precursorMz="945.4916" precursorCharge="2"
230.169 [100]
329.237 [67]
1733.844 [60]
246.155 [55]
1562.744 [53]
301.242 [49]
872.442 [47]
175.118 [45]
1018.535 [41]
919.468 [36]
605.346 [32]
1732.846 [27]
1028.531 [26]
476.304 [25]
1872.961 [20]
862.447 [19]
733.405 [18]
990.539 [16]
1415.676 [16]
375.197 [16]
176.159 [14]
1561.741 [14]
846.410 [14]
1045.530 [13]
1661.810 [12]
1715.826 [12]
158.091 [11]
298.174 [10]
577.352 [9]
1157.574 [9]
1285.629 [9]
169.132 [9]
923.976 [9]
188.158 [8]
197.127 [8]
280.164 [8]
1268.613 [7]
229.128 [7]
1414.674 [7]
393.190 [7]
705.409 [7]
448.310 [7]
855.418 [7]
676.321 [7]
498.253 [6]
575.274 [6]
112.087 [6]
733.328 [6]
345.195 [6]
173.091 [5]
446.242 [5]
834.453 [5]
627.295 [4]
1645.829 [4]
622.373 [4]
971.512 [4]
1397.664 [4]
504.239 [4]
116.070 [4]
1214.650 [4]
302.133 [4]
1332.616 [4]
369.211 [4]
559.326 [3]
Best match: (tmt)-VFEQEGVPVTAEEAR
Assignment confidence: confident, 99%
Not ruled out: none close
PTMs: a TMT 6/10/11-plex tag on the N-terminus
Molecular formula: C80[13C]4H133N20[15N]O28
Calculated mass: 1888.9733 Da
Backbone bonds with an ion: 13 of 14
Source protein: Phosphonoacetaldehyde hydrolase (NEMVEDRAFT_v1g244396, A7SCZ3)
Species: Nematostella vectensis
Neutral mass: 1888.969 Da
Order not shown by the fragments: P8-V9
Fragment assignments: 175.118 y1 | 246.155 y2 | 375.197 y3 | 504.239 y4 | 575.274 y5 | 676.321 y6 | 872.442 y8 | 971.512 y9 | 1028.531 y10 | 1157.574 y11 | 1285.629 y12 | 1414.674 y13 | 1561.741 y14 | 329.237 b1 | 476.304 b2 | 605.346 b3 | 733.405 b4 | 862.447 b5 | 919.468 b6 | 1018.535 b7 | 1214.650 b9 | 158.091 y1-NH3 | 229.128 y2-NH3 | 855.418 y8-NH3 | 1268.613 y12-NH3 | 301.242 a1 | 448.310 a2 | 577.352 a3 | 705.409 a4 | 834.453 a5 | 990.539 a7 | 169.132 int. VP-CO | 173.091 int. TA | 197.127 int. VP | 280.164 int. PVT-H2O | 298.174 int. PVT | 302.133 int. TAE | 369.211 int. PVTA | 498.253 int. PVTAE | 627.295 int. PVTAEE | 112.087 Imm-R-NH3 | 230.169 tag ion

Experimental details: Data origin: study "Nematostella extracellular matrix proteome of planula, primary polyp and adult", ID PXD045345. The sample derives from Nematostella vectensis. Recorded for this sample: material: decellularized mesoglea (extracellular matrix). For digestion, trypsin was used. The data come from Q Exactive.